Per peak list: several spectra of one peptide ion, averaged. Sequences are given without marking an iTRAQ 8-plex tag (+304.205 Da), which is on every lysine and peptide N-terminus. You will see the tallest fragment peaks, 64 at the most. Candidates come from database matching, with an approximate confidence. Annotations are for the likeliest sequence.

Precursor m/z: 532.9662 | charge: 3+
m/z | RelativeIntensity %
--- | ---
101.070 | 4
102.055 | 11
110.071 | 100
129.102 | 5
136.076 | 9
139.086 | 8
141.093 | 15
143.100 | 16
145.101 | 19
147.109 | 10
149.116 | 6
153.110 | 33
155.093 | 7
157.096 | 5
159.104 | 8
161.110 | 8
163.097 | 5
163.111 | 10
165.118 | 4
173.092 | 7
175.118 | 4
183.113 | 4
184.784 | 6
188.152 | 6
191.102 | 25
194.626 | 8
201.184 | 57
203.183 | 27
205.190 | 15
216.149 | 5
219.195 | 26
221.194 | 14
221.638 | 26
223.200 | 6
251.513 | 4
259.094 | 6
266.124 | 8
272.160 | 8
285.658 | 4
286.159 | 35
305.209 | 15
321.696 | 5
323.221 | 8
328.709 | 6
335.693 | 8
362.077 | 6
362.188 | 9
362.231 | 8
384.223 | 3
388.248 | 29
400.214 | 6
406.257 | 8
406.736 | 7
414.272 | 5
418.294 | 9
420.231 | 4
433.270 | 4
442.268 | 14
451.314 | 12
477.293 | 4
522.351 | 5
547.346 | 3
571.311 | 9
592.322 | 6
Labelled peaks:
451.314 → y1
522.351 → y2
442.268 → b1
221.638 → b1²⁺
571.311 → b2
286.159 → b2²⁺
335.693 → b3²⁺
400.214 → b4²⁺
414.272 → a1
102.055 → Imm-E
110.071 → Imm-H
305.209 → whole tag
Suggested sequence: HEVEEFAK, 99%
PTMs: only the fixed ones
Elemental formula: C58[13C]14H113N17[15N]2O21
Theoretical neutral mass: 1595.8769 Da
Share of listed intensity explained: 32%

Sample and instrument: The biological material was derived from Arabidopsis thaliana. Spectra were acquired by HCD fragmentation.